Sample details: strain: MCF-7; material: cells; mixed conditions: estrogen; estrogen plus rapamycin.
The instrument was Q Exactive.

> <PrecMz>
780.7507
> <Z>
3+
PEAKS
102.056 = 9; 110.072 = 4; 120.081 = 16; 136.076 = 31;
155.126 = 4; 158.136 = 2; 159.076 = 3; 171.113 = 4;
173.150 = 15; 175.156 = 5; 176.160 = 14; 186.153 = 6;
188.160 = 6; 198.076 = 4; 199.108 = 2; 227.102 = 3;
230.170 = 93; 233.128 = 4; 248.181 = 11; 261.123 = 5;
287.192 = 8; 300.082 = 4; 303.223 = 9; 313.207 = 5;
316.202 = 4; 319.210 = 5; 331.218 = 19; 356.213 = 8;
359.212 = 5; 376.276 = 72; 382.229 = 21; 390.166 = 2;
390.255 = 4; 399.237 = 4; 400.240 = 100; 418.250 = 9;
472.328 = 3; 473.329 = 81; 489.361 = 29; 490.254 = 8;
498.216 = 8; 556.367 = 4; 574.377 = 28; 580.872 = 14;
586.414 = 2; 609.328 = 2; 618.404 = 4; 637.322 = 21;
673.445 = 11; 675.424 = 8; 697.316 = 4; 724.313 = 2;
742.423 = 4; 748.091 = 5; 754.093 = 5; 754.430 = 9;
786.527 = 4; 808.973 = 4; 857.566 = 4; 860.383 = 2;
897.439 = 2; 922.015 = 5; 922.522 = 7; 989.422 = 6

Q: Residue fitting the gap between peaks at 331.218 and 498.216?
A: The match is serine (S) with phosphorylation: gap 166.998, residue mass 166.998.

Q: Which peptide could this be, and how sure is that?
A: [TMT6plex]-TS[Phospho]PENVQDRFALVTPK[TMT6plex], probability 98%

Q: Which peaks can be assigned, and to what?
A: 400.24 b(2)-H3PO4, 230.17 tag ion, 473.33 y(2), 376.28 y(1), 574.38 y(3), 331.22 b(1), 120.08 imm(F), 580.87 y(8)(2+), 673.45 y(4), 102.06 imm(E), 303.22 a(1), 498.22 b(2), 922.52 y(14)(2+) 13C, 748.09 precursor-H3PO4(3+), 922.02 y(14)(2+), 857.57 y(6), 171.11 int(TP-CO), 786.53 y(5), 808.97 y(12)(2+), 556.37 y(3)-H2O, 227.10 int(PE), 199.11 int(TP), 724.31 b(4)

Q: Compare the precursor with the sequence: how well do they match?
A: The error is +0.5 ppm relative to the theoretical m/z of 780.7503.